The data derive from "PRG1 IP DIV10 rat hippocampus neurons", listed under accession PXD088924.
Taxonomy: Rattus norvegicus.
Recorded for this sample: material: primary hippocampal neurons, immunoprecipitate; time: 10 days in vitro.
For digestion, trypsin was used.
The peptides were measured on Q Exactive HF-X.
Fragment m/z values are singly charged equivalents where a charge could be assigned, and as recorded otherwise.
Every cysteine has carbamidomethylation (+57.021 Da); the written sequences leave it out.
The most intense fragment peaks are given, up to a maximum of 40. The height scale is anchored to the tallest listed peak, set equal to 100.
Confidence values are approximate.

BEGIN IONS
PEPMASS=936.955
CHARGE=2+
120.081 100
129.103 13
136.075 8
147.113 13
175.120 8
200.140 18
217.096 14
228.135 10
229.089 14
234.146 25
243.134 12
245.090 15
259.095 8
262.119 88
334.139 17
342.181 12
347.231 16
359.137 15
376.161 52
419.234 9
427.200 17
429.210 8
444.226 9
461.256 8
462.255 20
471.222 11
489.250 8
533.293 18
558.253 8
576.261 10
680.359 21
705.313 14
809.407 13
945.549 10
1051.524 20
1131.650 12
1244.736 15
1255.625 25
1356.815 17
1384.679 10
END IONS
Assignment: FNNLEGFLEEFADISK
Certainty: secure
Theoretical neutral mass: 1871.8941 Da; Bonds covered: 12 of 15; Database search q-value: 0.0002; Observed mass: 1871.895 Da
Annotated peaks: 120.081 is Imm-F, 129.103 is y1-H2O, 147.113 is y1, 200.140 is int NL-CO, 228.135 is int NL, 234.146 is y2, 243.134 is int LE, 245.090 is b2-NH3, 259.095 is int EE, 262.119 is b2, 334.139 is int EGF, 342.181 is int NNL, 347.231 is y3, 359.137 is b3-NH3, 376.161 is b3, 462.255 is y4, 471.222 is int NNLE, 489.250 is b4, 533.293 is y5, 680.359 is y6, 809.407 is y7, 1051.524 is y9, 1255.625 is y11, 1384.679 is y12